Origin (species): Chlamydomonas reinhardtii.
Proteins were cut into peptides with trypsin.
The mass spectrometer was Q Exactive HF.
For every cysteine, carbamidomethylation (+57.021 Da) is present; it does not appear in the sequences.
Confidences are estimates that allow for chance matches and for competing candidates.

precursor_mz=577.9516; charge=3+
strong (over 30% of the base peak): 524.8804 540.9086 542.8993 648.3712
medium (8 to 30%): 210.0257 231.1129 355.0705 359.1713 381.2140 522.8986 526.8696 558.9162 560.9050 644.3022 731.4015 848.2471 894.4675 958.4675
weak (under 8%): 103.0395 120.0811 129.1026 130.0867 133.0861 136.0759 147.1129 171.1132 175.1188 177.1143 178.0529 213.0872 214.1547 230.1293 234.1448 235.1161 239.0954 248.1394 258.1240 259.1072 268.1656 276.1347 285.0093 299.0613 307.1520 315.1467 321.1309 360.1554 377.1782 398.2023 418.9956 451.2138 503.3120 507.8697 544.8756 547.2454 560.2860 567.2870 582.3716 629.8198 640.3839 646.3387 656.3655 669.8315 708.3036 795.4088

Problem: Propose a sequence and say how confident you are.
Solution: QFTPDGKYM(ox)PGIFSK
Match probability: 99%

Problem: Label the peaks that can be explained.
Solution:
- 648.3712: y6
- 894.4675: y8-CH4SO
- 958.4675: y8
- 381.2140: y3
- 359.1713: b3-H2O
- 795.4088: y7
- 129.1026: y1-H2O
- 234.1448: y2
- 248.1394: a2
- 398.2023: y7++
- 258.1240: b2-H2O
- 120.0811: imm F
- 708.3036: internal PDGKYM(ox)
- 268.1656: internal PGI
- 147.1129: y1
- 360.1554: b3-NH3
- 377.1782: b3
- 136.0759: imm Y
- 276.1347: b2
- 130.0867: y1-NH3
- 259.1072: b2-NH3
- 669.8315: y12-NH3++

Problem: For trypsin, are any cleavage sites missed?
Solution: 1 in total, after K7.

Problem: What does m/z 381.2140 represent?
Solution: m/z 381.2140 corresponds to y3, i.e. the last 3 residues (FSK), charge 1+.

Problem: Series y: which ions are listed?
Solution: y1, y2, y3, y6, y7 and y8.